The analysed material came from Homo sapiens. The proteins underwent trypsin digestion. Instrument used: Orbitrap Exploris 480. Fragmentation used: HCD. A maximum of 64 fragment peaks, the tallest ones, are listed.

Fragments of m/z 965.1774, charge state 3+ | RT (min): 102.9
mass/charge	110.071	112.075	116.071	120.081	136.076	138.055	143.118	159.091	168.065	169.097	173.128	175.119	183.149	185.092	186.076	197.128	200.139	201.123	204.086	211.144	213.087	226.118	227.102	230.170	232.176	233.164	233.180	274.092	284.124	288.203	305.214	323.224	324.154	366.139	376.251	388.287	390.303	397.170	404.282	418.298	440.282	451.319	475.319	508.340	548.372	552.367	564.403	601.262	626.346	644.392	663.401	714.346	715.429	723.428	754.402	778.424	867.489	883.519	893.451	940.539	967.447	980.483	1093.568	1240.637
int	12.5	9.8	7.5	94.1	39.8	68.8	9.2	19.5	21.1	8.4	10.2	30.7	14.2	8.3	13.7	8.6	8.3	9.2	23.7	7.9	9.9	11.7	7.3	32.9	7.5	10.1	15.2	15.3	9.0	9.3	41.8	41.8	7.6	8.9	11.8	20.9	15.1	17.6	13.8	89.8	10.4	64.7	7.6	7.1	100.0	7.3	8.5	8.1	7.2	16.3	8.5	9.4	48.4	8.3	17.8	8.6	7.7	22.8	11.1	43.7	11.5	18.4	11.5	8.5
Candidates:
- (tmtpro)-IPEAPAGPPSDFGLFLSDDDPK(tmtpro): 99%
Share of listed intensity explained: 54%; Protein match: Talin-1 (TLN1, Q9Y490); Residues: 36-57; Organism: Homo sapiens; Order not shown by the fragments: P2-E3, P5-A6, P8-L14
Matched peaks: 451.319 [y(1)] | 548.372 [y(2)] | 663.401 [y(3)] | 778.424 [y(4)] | 893.451 [y(5)] | 980.483 [y(6)] | 1093.568 [y(7)] | 1240.637 [y(8)] | 418.298 [b(1)] | 644.392 [b(3)] | 715.429 [b(4)] | 883.519 [b(6)] | 940.539 [b(7)] | 390.303 [a(1)] | 169.097 [internal AP] | 173.128 [internal LS-CO] | 185.092 [internal PS] | 201.123 [internal LS] | 213.087 [internal DP] | 226.118 [internal PAG] | 227.102 [internal PE] | 397.170 [internal PPSD] | 601.262 [internal PPSDFG] | 120.081 [immonium F] | 305.214 [cleaved tag]